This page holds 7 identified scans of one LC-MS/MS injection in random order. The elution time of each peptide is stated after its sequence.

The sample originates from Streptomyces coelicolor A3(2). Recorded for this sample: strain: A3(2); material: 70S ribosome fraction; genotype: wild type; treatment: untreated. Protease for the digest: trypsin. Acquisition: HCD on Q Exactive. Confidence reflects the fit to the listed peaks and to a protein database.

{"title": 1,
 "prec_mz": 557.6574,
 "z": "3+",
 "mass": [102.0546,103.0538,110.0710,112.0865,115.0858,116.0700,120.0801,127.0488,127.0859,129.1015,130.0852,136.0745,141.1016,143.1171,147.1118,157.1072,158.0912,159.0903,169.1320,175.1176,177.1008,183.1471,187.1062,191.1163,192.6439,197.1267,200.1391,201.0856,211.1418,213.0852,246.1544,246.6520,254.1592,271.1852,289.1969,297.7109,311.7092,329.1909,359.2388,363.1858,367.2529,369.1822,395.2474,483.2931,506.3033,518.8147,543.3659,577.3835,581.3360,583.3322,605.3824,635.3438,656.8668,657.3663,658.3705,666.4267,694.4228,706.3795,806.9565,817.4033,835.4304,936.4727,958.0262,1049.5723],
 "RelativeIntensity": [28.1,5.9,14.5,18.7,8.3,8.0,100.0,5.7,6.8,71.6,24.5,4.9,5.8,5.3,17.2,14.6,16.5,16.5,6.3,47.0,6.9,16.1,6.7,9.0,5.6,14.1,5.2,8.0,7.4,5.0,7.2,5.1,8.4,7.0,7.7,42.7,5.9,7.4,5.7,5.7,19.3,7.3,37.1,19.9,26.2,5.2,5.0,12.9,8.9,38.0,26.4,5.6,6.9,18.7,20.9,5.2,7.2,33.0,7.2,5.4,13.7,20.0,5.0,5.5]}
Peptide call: RRVPIITEAEFLAR (high)
Identified fragments:
ion	m/z
Imm-E	102.05
Imm-R-NH3	112.09
Imm-F	120.08
b2 2+	157.11
y1-NH3	158.09
int(VP-CO)	169.13
y1	175.12
int(PI-CO)	183.15
int(VP)	197.13
int(EA)	201.09
int(PI)	211.14
y2	246.15
b4-NH3 2+	246.65
b5 2+	311.71
y3	359.24
b3-NH3	395.25
b8 2+	483.29
y4	506.30
b9 2+	518.81
b10 2+	583.33
b5-NH3	605.38
y5	635.34
b11 2+	656.87
y6	706.38
y7-H2O	817.40
y7	835.43
y8	936.47
y9	1049.57
Retention time: 60.9 min

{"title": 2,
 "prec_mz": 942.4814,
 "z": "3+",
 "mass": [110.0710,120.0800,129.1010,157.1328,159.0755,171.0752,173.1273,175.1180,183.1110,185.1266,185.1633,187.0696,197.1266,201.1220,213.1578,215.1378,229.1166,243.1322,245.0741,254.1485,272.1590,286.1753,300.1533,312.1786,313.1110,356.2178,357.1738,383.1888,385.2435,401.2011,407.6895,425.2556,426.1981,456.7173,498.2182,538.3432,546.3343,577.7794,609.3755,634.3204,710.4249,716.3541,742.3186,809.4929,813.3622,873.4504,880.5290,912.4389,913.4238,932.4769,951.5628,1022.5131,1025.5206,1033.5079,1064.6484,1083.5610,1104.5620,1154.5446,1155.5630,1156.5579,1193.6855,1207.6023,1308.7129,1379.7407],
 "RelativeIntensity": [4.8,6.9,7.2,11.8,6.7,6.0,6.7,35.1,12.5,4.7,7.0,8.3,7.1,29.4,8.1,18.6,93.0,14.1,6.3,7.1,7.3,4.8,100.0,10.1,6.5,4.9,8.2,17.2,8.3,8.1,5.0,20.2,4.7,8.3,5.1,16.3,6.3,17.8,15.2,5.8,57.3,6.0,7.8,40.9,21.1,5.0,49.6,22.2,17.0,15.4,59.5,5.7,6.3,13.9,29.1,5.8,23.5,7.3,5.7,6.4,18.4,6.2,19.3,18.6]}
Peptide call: LDALTDSTSVDAGSLADELAAVTALLHR (fairly high)
Identified fragments:
ion	m/z
Imm-H	110.07
int(AL-CO)	157.13
int(DA-CO)	159.08
y1	175.12
int(AL)	185.13
int(DA)	187.07
int(LT-H2O)	197.13
a2	201.12
int(LT)	215.14
b2	229.12
int(EL)	243.13
int(DE)	245.07
a3	272.16
int(ALT)	286.18
b3	300.15
y2	312.18
int(VTAL)	385.24
int(DALT)	401.20
y3	425.26
y4	538.34
y5	609.38
y6	710.42
b7	716.35
y7	809.49
y8	880.53
y9	951.56
y10	1064.65
y11	1193.69
y12	1308.71
y13	1379.74
Retention time: 102.0 min

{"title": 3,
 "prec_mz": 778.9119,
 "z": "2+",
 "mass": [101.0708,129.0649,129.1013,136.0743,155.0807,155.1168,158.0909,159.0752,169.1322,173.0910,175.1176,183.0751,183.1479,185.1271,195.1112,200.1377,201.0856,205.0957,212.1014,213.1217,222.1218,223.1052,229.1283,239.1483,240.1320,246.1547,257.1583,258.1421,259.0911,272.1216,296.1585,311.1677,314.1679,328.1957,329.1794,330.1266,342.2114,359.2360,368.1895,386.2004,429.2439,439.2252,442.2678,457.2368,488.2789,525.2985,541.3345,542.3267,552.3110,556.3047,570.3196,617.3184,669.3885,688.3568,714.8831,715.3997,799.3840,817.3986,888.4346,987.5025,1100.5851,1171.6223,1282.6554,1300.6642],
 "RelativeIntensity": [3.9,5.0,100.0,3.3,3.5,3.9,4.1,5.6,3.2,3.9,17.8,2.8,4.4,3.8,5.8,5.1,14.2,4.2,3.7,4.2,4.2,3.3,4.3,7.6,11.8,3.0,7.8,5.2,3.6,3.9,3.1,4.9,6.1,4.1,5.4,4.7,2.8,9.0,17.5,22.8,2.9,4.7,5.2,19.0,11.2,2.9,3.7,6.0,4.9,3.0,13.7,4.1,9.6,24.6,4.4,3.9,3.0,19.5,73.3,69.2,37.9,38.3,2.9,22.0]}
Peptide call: GAKEALVAEAEELAR (high)
Identified fragments:
ion	m/z
a2	101.07
b2	129.06
y1-NH3	158.09
int(EA-CO)	173.09
y1	175.12
int(EA-H2O)	183.08
int(AL)	185.13
int(AK)	200.14
int(EA)	201.09
y2-NH3	229.13
b3-H2O	239.15
b3-NH3	240.13
y2	246.15
b3	257.16
int(KE)	258.14
int(EE)	259.09
int(AEA)	272.12
int(EAL-H2O)	296.16
int(AKE-H2O)	311.17
int(EAL)	314.17
int(AKE)	329.18
int(EAE)	330.13
y3-NH3	342.21
y3	359.24
b4-H2O	368.19
b4	386.20
a5	429.24
b5-H2O	439.23
b5	457.24
y4	488.28
a6	542.33
b6-H2O	552.31
b6	570.32
y5	617.32
b7	669.39
y6	688.36
y13 2+	714.88
y7-H2O	799.38
y7	817.40
y8	888.43
y9	987.50
y10	1100.59
y11	1171.62
y12-H2O	1282.66
y12	1300.66
Retention time: 63.0 min

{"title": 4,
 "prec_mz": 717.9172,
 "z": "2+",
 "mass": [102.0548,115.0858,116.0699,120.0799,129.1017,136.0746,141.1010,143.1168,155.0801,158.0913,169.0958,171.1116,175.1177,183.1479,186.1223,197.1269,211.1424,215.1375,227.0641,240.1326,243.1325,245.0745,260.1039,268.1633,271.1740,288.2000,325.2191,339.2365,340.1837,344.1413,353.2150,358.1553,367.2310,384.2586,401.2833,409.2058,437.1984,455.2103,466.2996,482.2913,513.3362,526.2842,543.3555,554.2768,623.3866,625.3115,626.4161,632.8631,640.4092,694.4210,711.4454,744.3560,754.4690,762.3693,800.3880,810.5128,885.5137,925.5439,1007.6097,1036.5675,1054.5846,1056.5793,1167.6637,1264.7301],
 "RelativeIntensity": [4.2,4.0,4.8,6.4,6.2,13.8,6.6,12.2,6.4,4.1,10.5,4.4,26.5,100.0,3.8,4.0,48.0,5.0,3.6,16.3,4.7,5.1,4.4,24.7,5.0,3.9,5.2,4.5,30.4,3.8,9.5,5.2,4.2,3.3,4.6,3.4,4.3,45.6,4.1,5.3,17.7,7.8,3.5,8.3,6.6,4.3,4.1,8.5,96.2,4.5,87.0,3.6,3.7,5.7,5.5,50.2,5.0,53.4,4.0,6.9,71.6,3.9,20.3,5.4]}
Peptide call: GLPLEDVAPAALLR (high)
Identified fragments:
ion	m/z
Imm-E	102.05
int(AP-CO)	141.10
a2	143.12
y1-NH3	158.09
int(AP)	169.10
b2	171.11
y1	175.12
int(LP-CO)	183.15
int(LP)	211.14
int(LE-CO)	215.14
int(ED-H2O)	227.06
int(APA)	240.13
int(LE)	243.13
int(ED)	245.07
b3	268.16
y2-NH3	271.17
y2	288.20
int(PLE)	340.18
int(EDV)	344.14
int(PAAL)	353.22
int(LED)	358.16
y3-NH3	384.26
y3	401.28
int(PLED)	455.21
int(PAALL)	466.30
y5	543.36
int(PLEDV)	554.28
y6-NH3	623.39
b6	625.31
y12 2+	632.86
y6	640.41
y7-NH3	694.42
y7	711.45
y8	810.51
y9	925.54
y10-H2O	1036.57
y10	1054.58
y11	1167.66
Retention time: 88.7 min

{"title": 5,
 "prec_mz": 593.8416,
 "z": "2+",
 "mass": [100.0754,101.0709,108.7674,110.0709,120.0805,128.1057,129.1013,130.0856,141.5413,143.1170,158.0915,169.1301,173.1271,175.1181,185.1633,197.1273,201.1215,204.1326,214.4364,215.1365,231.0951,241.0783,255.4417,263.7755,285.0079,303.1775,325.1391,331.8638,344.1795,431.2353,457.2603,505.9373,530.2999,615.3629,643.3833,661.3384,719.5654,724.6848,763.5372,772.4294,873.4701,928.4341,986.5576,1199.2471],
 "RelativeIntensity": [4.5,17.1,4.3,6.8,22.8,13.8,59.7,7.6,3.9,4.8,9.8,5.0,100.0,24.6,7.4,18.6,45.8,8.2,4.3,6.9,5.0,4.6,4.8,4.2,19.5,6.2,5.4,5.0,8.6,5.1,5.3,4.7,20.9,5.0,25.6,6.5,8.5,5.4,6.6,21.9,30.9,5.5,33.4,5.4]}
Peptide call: TVLTEIVQGAR (high)
Identified fragments:
ion	m/z
Imm-Q	101.07
y1-NH3	158.09
a2	173.13
y1	175.12
int(LT-H2O)	197.13
b2	201.12
int(LT)	215.14
int(TE)	231.10
y3	303.18
int(LTE)	344.18
y4	431.24
int(LTEI)	457.26
y5	530.30
y6	643.38
y7	772.43
y8	873.47
y9	986.56
Retention time: 61.9 min

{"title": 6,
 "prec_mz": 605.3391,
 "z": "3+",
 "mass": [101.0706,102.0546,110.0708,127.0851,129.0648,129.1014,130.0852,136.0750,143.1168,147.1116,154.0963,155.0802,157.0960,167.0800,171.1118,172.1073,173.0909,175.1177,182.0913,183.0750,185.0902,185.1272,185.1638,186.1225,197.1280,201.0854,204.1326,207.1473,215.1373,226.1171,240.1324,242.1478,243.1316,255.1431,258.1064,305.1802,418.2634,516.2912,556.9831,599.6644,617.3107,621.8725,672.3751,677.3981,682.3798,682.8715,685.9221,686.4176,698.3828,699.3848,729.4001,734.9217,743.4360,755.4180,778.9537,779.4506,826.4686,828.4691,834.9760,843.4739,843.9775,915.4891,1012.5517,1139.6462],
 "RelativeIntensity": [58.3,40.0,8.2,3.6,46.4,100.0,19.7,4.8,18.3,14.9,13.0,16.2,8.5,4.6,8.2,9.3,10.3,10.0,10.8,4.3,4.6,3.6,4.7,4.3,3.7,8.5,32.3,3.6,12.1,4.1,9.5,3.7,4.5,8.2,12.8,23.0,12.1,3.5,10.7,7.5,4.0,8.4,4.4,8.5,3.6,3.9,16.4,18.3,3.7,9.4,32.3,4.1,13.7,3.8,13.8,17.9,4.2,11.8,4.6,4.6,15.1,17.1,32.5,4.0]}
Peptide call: GAEADKIRGQLEKLTGK (high)
Identified fragments:
ion	m/z
a2	101.07
Imm-E	102.05
b2	129.06
y1-H2O	129.10
y1-NH3	130.09
y1	147.11
y2-H2O	186.12
y2	204.13
b3	258.11
y3	305.18
y4	418.26
precursor-NH3 3+	599.66
y11 2+	621.87
y12 2+	685.92
y12 2+ isotope	686.42
y13-NH3 2+	734.92
y13 2+	743.44
b14 2+	755.42
y14 2+	778.95
y14 2+ isotope	779.45
y15 2+	843.47
Retention time: 47.4 min

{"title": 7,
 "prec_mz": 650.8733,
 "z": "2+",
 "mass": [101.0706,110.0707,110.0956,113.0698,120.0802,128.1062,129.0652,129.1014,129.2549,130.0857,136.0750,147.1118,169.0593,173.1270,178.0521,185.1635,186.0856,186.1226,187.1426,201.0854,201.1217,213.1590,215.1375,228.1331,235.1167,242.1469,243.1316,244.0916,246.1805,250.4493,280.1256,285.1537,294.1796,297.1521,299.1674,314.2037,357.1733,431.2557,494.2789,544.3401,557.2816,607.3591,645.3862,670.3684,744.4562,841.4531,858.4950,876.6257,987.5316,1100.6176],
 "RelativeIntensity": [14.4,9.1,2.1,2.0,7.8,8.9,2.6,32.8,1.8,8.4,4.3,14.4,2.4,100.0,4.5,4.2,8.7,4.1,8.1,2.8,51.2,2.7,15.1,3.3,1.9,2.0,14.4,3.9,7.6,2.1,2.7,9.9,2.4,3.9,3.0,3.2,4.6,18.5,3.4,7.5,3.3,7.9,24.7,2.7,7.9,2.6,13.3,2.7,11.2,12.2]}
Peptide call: TVLENVTLGQVK (high)
Identified fragments:
ion	m/z
Imm-Q	101.07
y1-H2O	129.10
y1-NH3	130.09
y1	147.11
a2	173.13
int(VL-CO)	185.16
int(GQ)	186.09
int(TL-CO)	187.14
b2	201.12
int(VL)	213.16
int(TL)	215.14
int(QV)	228.13
int(LE)	243.13
int(EN)	244.09
y2	246.18
int(GQV)	285.15
int(LGQ)	299.17
b3	314.20
int(LEN)	357.17
y4	431.26
y9 2+	494.28
y5	544.34
b5	557.28
y6	645.39
y7	744.46
y8	858.50
y9	987.53
y10	1100.62
Retention time: 52.4 min